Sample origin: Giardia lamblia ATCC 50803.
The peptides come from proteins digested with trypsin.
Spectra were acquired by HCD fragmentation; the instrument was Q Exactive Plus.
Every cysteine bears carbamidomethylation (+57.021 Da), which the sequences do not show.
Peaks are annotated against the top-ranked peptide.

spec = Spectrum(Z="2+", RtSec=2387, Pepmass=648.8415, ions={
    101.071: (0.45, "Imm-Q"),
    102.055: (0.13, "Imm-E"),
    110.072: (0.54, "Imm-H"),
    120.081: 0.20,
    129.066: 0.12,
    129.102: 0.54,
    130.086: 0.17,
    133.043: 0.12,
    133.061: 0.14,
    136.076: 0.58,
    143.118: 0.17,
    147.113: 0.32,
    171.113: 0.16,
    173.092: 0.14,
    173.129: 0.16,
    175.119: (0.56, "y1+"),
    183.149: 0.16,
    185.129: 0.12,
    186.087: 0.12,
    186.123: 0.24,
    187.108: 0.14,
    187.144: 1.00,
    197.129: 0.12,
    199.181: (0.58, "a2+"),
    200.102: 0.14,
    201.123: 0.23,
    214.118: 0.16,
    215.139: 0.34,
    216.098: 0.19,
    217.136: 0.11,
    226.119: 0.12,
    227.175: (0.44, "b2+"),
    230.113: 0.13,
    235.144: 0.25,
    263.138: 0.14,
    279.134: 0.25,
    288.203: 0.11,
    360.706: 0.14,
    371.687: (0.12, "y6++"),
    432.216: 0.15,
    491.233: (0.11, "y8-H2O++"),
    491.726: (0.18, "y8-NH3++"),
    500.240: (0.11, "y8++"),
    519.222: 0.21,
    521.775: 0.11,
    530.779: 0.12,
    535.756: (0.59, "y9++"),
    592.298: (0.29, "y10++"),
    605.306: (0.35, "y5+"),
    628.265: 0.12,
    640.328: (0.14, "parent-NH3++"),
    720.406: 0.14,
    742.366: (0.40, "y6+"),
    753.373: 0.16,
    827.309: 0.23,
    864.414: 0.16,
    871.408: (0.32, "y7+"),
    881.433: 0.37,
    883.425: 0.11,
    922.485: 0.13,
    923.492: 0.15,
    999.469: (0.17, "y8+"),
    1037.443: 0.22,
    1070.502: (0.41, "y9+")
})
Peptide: LLAQEHGLMER - almost certain, 99%
Mods: none; Explained intensity: 39%; From protein: 40S ribosomal protein S21 (GL50803_007082, A8B484); Protein positions: 78-88; Taxon: Giardia intestinalis; Observed mass: 1295.668 Da; Peptide ends: one end was not made by the enzyme; Residues the ladder does not order: G7-E10